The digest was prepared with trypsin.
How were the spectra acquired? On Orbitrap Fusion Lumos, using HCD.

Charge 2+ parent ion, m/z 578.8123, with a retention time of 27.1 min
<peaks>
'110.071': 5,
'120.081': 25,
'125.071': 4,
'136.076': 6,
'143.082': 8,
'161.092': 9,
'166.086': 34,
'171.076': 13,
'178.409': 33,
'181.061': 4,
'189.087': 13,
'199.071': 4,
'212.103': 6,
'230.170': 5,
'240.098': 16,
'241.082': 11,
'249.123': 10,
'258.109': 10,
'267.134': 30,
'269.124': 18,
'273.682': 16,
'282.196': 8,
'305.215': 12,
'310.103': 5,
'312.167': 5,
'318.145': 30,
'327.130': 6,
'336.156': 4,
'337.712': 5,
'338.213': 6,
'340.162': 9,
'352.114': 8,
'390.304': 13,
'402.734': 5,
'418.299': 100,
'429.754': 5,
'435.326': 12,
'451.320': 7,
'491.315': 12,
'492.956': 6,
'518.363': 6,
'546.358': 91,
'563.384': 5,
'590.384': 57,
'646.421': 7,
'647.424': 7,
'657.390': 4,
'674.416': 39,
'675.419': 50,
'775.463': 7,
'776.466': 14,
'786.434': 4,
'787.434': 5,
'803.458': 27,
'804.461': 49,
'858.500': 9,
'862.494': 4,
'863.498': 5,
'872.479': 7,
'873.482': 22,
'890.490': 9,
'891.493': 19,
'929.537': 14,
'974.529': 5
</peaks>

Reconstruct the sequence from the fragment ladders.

A precursor at m/z 578.8123 with charge 2+ means a neutral mass of 1155.610 Da.

Starting from a proton (1.007), the b series reads from the N-terminus:
b1 418.299: +417.292 = L/I with the terminal +304.21
b2 546.358: +128.059 = Q
b3 674.416: +128.058 = Q
b4 803.458: +129.042 = E
b5 890.490: +87.032 = S
From the final b ion to the full peptide (MH+, water subtracted): 248.12 = a gap (could be F + T, in either order)

These steps get as far as [TMTpro]-LQQES{248.12}, leaving the gaps open. Mass does not tell L from I, so L stands for either.

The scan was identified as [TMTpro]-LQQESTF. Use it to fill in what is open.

248.12: TF, 248.116 by calculation
Total: 1155.610 Da calculated, 1155.610 Da from the precursor.

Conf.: secure
Peak identities: [(418.30, "b1"), (546.36, "b2"), (674.42, "b3"), (166.09, "y1"), (267.13, "y2"), (803.46, "b4"), (120.08, "imm(F)"), (240.10, "int(QE-H2O)"), (390.30, "a1"), (171.08, "int(ST-H2O)"), (189.09, "int(ST)"), (305.22, "intact tag"), (249.12, "y2-H2O"), (258.11, "int(QE)"), (890.49, "b5"), (161.09, "int(ST-CO)"), (872.48, "b5-H2O"), (646.42, "a3"), (775.46, "a4"), (518.36, "a2"), (786.43, "b4-NH3"), (657.39, "b3-NH3"), (336.16, "y3-H2O"), (862.49, "a5")]